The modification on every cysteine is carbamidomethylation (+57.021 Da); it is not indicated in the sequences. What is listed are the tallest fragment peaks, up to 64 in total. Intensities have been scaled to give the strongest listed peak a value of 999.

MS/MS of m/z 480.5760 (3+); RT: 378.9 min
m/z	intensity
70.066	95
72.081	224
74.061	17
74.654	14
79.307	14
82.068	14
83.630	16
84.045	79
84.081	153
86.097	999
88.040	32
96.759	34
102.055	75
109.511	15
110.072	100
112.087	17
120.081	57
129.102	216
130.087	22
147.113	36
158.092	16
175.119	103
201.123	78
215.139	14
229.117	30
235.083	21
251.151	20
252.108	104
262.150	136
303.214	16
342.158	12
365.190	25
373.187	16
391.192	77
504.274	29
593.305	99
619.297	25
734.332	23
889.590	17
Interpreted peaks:
175.119	y1 +R
262.150	y2 +S
391.192	y3 +E
504.274	y4 +L
619.297	y5 +D
734.332	y6 +D
252.108	b2 +NH
365.190	b3 +I
593.305	b5 +DI
158.092	y1-NH3
373.187	y3-H2O
235.083	b2-NH3
201.123	internal-ID-CO
229.117	internal-ID
251.151	internal-HI
84.045	imm E-H2O
86.097	imm L/I
88.040	imm D
102.055	imm E
110.072	imm H
112.087	imm R-NH3
Peptide: NHIDILDDLESR
Estimated confidence: high, 99%
Could also be: none found
Modified residues: none; Theoretical neutral mass: 1438.7052 Da; Backbone bonds with an ion: 9 of 11; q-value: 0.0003; Protein: Acid phosphatase (TRIADDRAFT_52339, B3RI07); Protein positions: 133-144; Measured neutral mass: 1438.706 Da; Order not shown by the fragments: N1-H2, D4-I5

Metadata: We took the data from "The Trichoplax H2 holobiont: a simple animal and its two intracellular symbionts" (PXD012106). Organism(s): Trichoplax sp. H2. Recorded for this sample: material: whole animals. Protease used: trypsin. Run on Q Exactive, fragmented with HCD.